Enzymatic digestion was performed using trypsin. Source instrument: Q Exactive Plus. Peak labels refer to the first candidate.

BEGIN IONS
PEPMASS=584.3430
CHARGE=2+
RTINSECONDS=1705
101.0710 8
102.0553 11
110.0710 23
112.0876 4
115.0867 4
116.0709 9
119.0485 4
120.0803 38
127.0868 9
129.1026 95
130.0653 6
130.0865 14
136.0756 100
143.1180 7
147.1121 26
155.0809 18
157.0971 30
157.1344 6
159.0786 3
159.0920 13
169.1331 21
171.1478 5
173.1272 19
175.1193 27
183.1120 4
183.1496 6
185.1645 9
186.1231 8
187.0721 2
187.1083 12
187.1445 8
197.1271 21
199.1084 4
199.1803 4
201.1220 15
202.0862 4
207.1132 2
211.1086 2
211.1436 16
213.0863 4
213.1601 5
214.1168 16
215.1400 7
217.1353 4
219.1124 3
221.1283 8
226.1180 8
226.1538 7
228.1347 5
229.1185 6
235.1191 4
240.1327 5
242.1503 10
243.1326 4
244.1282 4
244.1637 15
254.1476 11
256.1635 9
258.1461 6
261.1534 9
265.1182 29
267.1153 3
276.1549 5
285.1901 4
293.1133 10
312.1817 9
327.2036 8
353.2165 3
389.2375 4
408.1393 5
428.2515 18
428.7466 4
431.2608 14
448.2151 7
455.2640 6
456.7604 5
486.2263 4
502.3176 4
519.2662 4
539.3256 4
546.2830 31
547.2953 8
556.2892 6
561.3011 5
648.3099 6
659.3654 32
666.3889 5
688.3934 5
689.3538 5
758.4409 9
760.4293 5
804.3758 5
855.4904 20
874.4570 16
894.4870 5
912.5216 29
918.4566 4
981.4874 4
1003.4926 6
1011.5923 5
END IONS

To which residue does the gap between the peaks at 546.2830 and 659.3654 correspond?
The gap equals 113.0824 and corresponds to leucine or isoleucine (L/I), which has a residue mass of 113.0841.

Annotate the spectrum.
y_1 +K 147.11
y_2 +N 261.15
y_4 +GI 431.26
y_5 +N[Deamidated] 546.28
y_6 +I 659.37
y_7 +V 758.44
y_8 +P 855.49
y_8++ 428.25
y_9 +G 912.52
y_9++ 456.76
y_10 +V 1011.59
b_2 +GV 157.10
b_3 +V 256.16
y_1-NH3 130.09
y_2-NH3 244.13
a_2 129.10
internal VGP 254.15
internal VVGP 353.22

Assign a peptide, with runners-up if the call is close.
GVVGPVIN[Deamidated]GINK
Confidence in the match: 0.99

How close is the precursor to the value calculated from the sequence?
The calculated value is m/z 584.3402, and the resulting error is +4.7 ppm.

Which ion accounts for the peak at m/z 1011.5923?
m/z 1011.5923 is assigned as y_10, that is, the last 10 residues (VGPVINGINK), charge 1+.